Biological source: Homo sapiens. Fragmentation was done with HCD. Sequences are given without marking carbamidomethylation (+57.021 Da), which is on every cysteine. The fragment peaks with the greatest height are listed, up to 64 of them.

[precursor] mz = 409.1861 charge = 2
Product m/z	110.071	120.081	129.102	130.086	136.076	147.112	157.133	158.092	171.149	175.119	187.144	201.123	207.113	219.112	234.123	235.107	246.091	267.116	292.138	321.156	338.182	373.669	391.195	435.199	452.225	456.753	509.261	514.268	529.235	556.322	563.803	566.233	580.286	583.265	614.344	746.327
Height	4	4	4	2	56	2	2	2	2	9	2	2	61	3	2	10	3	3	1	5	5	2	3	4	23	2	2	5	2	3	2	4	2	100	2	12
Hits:
1) AYMNYR - 99%
Molecular formula: C36H52N10O10S; Theoretical neutral mass: 816.3589 Da; Intensity explained: 84%; Backbone bonds with an ion: 5 of 5; From protein: Glutamine--fructose-6-phosphate aminotransferase [isomerizing] 2 (GFPT2, O94808); Protein positions: 6-11; Organism: Homo sapiens; Measured neutral mass: 816.358 Da; Residues the ladder does not order: none
Peak identities:
m/z 136.076: imm Y
m/z 158.092: y_1-NH3
m/z 175.119: y_1
m/z 207.113: a_2
m/z 235.107: b_2
m/z 246.091: internal-MN
m/z 292.138: y_4++
m/z 321.156: y_2-NH3
m/z 338.182: y_2
m/z 373.669: y_5++
m/z 435.199: y_3-NH3
m/z 452.225: y_3
m/z 566.233: y_4-NH3
m/z 583.265: y_4
m/z 746.327: y_5